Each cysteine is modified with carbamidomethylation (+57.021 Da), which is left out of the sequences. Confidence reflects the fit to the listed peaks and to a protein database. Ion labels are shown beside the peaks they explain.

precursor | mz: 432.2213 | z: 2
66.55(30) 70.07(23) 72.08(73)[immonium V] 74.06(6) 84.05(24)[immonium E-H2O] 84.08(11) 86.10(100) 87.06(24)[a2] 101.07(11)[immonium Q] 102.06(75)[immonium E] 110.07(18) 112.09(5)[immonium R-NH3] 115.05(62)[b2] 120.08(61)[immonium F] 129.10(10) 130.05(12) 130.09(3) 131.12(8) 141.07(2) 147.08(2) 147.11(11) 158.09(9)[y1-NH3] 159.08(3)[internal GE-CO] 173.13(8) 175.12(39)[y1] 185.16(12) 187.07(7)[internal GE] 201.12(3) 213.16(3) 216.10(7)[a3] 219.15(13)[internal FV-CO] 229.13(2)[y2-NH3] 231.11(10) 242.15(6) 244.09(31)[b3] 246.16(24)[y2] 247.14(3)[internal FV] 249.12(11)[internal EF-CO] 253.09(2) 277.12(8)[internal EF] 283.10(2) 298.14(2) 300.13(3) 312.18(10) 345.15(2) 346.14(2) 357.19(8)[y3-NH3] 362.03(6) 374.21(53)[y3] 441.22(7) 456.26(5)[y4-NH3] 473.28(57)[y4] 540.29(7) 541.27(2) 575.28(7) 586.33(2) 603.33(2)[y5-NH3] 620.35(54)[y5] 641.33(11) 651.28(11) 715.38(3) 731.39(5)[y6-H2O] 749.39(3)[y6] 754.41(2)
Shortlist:
* GGEFVQAR (near certain, 99%)
Chemical formula: C37H58N12O12; Calculated mass: 862.4297 Da; Precursor error: -1.9 ppm; Matched intensity: 65%; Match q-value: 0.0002; Protein match: DNA-directed RNA polymerase subunit beta (rpoB, Q1D7U3); Species: Myxococcus xanthus; Neutral mass: 862.428 Da; Order not fixed by the main ion series: none

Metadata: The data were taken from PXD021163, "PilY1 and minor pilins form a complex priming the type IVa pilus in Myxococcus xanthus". The sample was prepared from Myxococcus xanthus DK 1622. Sample details: strain: DK1622 derivative. Cleaved with trypsin. Instrument of acquisition: Q Exactive.